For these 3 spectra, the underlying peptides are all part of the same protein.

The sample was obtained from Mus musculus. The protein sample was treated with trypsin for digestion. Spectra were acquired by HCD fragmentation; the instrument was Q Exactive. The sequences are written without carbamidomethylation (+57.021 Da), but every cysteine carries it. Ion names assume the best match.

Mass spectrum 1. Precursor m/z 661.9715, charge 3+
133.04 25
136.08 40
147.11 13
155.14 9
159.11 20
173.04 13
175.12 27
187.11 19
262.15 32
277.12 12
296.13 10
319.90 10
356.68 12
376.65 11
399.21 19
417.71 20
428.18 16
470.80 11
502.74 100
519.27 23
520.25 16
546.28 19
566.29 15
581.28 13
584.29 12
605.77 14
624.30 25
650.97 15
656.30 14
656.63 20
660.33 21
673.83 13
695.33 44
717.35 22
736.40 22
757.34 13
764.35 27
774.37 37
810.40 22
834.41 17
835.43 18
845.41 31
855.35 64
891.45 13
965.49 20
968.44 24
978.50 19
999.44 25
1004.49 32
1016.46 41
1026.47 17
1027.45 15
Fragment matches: Imm-C(cam) at 133.04; Imm-Y at 136.08; y1 at 175.12; y2 at 262.15; y3 at 399.21; b7++ at 428.18; y4 at 546.28; b4 at 581.28; b11++ at 605.77; precursor-NH3+++ at 656.30; precursor-NH3+++ 13C at 656.63; y5 at 660.33; b6 at 695.33; y6-NH3 at 757.34; y6 at 774.37; y7 at 845.41; b7 at 855.35; b8 at 968.44; y9-NH3 at 999.44; y9 at 1016.46
Interpretation: RFNYGGCLGNANNFHSR, probability 0.99

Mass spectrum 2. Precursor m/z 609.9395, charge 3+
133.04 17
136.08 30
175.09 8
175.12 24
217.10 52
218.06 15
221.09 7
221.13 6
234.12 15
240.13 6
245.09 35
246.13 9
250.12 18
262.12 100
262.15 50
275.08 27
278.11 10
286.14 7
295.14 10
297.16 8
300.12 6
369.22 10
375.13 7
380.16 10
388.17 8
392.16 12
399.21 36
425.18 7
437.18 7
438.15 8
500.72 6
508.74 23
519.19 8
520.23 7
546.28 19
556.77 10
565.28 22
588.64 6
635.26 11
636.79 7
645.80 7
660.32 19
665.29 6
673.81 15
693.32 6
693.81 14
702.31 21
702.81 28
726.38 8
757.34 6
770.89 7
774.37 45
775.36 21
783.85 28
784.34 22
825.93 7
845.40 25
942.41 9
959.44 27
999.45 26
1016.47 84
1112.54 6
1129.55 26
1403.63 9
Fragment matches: Imm-C(cam) at 133.04; Imm-Y at 136.08; y1 at 175.12; internal-GC at 218.06; internal-YG at 221.09; a2 at 234.12; b2-NH3 at 245.09; internal-NY-CO at 250.12; b2 at 262.12; y2 at 262.15; internal-GGC at 275.08; internal-NY at 278.11; internal-GGCL at 388.17; internal-NYGG at 392.16; y3 at 399.21; b3 at 425.18; internal-YGGC at 438.15; y9++ at 508.74; y4 at 546.28; y10-NH3++ at 556.77; y10++ at 565.28; y11-NH3++ at 636.79; y5 at 660.32; y12-NH3++ at 665.29; y12++ at 673.81; y13-NH3++ at 693.81; y13++ at 702.31; y13++ 13C at 702.81; y6-NH3 at 757.34; y6 at 774.37; y14++ at 783.85; y7 at 845.40; y8-NH3 at 942.41; y8 at 959.44; y9-NH3 at 999.45; y9 at 1016.47; y10-NH3 at 1112.54; y10 at 1129.55; y13 at 1403.63
Interpretation: FNYGGCLGNANNFHSR, probability 0.99

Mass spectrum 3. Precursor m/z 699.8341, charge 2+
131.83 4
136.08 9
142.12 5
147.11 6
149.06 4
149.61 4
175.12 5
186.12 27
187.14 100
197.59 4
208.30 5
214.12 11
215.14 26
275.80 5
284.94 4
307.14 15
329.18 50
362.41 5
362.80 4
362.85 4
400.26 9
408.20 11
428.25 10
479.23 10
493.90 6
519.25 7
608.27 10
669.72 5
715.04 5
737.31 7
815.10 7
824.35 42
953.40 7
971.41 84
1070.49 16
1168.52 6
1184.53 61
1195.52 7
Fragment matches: y1 at 147.11; internal-NV-CO at 186.12; a2 at 187.14; internal-NV at 214.12; b2 at 215.14; y2 at 307.14; b3 at 329.18; a4 at 400.26; y3 at 408.20; b4 at 428.25; y4 at 479.23; y5 at 608.27; y6 at 737.31; y7 at 824.35; y8-H2O at 953.40; y8 at 971.41; y9 at 1070.49; y10 at 1184.53
Interpretation: TINVFSEEATCK, probability 0.99

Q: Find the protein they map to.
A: Tissue factor pathway inhibitor 2 (Tfpi2, O35536).

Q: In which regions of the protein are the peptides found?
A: RFNYGGCLGNANNFHSR (63-79), FNYGGCLGNANNFHSR (64-79), TINVFSEEATCK (132-143).

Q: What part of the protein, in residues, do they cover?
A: 29 of its 230 residues (13%).